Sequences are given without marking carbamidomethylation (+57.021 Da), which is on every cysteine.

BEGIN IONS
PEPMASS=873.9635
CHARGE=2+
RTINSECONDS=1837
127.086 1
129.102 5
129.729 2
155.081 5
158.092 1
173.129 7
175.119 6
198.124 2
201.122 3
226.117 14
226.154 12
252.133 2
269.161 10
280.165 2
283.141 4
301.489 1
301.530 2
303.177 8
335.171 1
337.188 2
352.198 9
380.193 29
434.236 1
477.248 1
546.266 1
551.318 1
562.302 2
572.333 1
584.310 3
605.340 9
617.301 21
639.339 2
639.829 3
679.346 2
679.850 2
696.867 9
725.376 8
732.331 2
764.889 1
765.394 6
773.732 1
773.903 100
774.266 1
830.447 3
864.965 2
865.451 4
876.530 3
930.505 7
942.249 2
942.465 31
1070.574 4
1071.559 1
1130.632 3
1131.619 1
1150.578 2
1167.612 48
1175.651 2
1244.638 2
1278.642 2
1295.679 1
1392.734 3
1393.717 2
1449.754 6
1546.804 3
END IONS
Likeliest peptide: SLPGPQPKPLDANEAGR, 99%
Modifications: none
Elemental formula: C75H123N23O25
Calculated monoisotopic mass: 1745.9060 Da
Intensity explained: 87%
Bonds covered: 13 of 16
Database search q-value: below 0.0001
Residues the ladder does not order: P9-L10, N13-E14, A15-G16
Marked peaks:
- y1, 175.12
- y3, 303.18
- y5, 546.27
- y6, 617.30
- y7, 732.33
- y9, 942.47
- y10, 1070.57
- y11, 1167.61
- y11 2+, 584.31
- y12, 1295.68
- y13, 1392.73
- y13 2+, 696.87
- y14, 1449.75
- y14 2+, 725.38
- y15, 1546.80
- y15 2+, 773.90
- y16 2+, 830.45
- b2, 201.12
- b11, 1130.63
- y1-NH3, 158.09
- y11-NH3, 1150.58
- y12-NH3, 1278.64
- y12-H2O 2+, 639.34
- y12-NH3 2+, 639.83
- y15-H2O 2+, 764.89
- y15-NH3 2+, 765.39
- b3-H2O, 280.17
- b4-H2O, 337.19
- b5-H2O, 434.24
- b6-H2O, 562.30
- a2, 173.13
- precursor-H2O 2+, 864.97
- precursor-NH3 2+, 865.45
- int. PG-CO, 127.09
- int. PG, 155.08
- int. PQ-CO, 198.12
- int. PQ, 226.12
- int. PK, 226.15
- int. PGP, 252.13
- int. GPQ, 283.14
- int. PGPQ, 380.19
- int. PGPQP, 477.25
- int. PKPLD, 551.32
- int. PGPQPK, 605.34

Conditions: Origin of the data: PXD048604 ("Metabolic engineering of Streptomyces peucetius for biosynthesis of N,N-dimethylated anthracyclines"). Sample source (organism): Streptomyces peucetius subsp. caesius. Proteins were cut into peptides with trypsin. MS instrument: Q Exactive HF | fragmentation: HCD.